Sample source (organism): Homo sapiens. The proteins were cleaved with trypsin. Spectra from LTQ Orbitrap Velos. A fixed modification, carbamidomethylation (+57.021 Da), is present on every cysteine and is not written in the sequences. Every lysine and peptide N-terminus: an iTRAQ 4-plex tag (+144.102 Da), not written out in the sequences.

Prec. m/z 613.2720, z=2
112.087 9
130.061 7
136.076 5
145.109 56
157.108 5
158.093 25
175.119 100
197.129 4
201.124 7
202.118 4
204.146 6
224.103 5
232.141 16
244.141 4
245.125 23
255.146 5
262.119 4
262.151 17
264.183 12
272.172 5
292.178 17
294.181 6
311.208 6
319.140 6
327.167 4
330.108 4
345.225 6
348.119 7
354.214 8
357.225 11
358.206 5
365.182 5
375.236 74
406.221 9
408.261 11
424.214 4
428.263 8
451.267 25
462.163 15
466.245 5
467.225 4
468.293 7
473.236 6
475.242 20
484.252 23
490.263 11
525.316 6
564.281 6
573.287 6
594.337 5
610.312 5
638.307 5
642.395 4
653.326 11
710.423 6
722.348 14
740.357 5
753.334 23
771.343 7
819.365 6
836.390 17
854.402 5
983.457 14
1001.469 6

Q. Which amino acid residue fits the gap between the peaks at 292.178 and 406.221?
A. Here the gap is 114.043, a match for asparagine (N) with its residue mass of 114.043.

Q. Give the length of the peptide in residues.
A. 8 residues in total.

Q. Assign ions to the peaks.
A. 175.119 is y1 +R, 262.151 is y2 +S, 375.236 is y3 +I, 490.263 is y4 +D, 653.326 is y5 +Y, 327.167 is y5(2+), 292.178 is b1 +F, 406.221 is b2 +N, 157.108 is y1-H2O, 158.093 is y1-NH3, 244.141 is y2-H2O, 245.125 is y2-NH3, 357.225 is y3-H2O, 358.206 is y3-NH3, 473.236 is y4-NH3, 722.348 is y6-H3PO4, 836.390 is y7-H3PO4, 475.242 is b3-H3PO4, 638.307 is b4-H3PO4, 753.334 is b5-H3PO4, 264.183 is a1, 564.281 is precursor-H3PO4(2+), 201.124 is internal IS, 112.087 is Imm-R-NH3, 136.076 is Imm-Y, 145.109 is whole tag

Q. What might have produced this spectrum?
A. FNS(ph)YDISR
Confidence in the match: very high, 99%

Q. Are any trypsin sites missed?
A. There are none.